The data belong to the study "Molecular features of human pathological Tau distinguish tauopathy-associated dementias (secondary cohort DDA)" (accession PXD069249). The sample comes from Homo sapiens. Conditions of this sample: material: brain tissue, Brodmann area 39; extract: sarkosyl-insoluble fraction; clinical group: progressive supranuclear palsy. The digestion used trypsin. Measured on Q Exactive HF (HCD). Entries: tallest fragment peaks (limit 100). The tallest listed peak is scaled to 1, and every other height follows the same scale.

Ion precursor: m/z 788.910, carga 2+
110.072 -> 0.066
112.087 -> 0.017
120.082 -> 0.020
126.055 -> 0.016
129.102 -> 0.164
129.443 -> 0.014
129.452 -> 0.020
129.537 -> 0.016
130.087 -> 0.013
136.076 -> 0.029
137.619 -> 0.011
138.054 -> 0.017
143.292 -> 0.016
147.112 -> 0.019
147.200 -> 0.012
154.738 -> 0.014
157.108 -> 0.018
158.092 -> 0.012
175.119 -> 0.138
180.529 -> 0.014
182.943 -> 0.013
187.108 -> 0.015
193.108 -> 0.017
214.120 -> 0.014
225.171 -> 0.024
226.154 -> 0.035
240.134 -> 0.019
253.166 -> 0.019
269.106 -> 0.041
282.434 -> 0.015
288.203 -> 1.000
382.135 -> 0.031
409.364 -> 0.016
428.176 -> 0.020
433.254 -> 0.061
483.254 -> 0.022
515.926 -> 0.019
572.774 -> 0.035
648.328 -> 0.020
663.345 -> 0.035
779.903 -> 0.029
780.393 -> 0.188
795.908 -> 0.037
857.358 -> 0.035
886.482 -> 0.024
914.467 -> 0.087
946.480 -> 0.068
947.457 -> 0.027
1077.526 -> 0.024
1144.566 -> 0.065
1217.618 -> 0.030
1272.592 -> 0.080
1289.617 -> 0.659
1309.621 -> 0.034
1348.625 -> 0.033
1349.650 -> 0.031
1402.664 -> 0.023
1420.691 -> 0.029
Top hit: RLYPPSAEYPDLR
How sure: 99%
Matched intensity: 71%
Cleavages seen: 6 of 12
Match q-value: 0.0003
Protein: Creatine kinase U-type, mitochondrial (CKMT1A, P12532)
Precursor neutral mass: 1575.805 Da
Peak annotations:
y2: 288.203
b11: 1289.617
p-NH3^2: 780.393
y1: 175.119
b8: 914.467
b11-NH3: 1272.592
y10: 1144.566
b3: 433.254
y10^2: 572.774
y5: 663.345
Y immonium: 136.076
p-H2O^2: 779.903
y12: 1420.691
a8: 886.482
b9: 1077.526
y4-NH3: 483.254
b2-NH3: 253.166
y1-H2O: 157.108
R-NH3 immonium: 112.087
y1-NH3: 158.092